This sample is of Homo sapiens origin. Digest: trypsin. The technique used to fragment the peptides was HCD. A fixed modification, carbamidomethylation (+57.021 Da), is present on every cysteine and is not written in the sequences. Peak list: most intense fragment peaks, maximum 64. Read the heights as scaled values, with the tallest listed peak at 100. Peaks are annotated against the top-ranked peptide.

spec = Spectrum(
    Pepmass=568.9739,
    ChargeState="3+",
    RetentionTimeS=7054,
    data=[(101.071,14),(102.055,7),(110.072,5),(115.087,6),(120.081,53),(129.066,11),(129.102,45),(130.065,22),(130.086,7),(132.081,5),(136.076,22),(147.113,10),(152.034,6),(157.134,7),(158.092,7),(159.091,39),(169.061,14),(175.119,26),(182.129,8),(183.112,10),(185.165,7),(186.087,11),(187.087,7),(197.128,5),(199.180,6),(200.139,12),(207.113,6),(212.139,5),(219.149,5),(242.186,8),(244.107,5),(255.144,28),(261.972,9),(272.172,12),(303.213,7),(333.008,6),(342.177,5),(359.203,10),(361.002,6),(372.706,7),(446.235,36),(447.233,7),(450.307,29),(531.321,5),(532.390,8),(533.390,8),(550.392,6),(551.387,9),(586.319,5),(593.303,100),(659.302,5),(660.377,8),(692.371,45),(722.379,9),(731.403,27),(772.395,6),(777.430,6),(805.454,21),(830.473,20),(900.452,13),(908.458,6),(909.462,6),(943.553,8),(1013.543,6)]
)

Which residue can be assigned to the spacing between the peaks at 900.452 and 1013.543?
A gap of 113.091 fits leucine or isoleucine (L/I), residue mass 113.084.

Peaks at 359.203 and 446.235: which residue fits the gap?
It works out to 87.032, which fits serine (S) (residue mass 87.032).

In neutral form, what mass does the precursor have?
1703.900 Da, obtained as 3 × (m/z − 1.00728).

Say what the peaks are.
175.119 [y1], 272.172 [y2], 359.203 [y3], 446.235 [y4], 593.303 [y5], 692.371 [y6], 805.454 [y7], 242.186 [b2], 586.319 [b6], 772.395 [b7], 900.452 [b8], 1013.543 [b9], 158.092 [y1-NH3], 255.144 [y2-NH3], 342.177 [y3-NH3], 244.107 [internal-GW], 101.071 [immonium Q], 102.055 [immonium E], 120.081 [immonium F], 159.091 [immonium W]

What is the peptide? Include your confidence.
LKEASGWQLVFSSPR
ID confidence: 98%

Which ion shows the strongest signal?
Peak at m/z 593.303, assigned y5: the last 5 residues (FSSPR), charge 1+.

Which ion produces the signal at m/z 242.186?
m/z 242.186 is assigned as b2, that is, the first 2 residues (LK), charge 1+.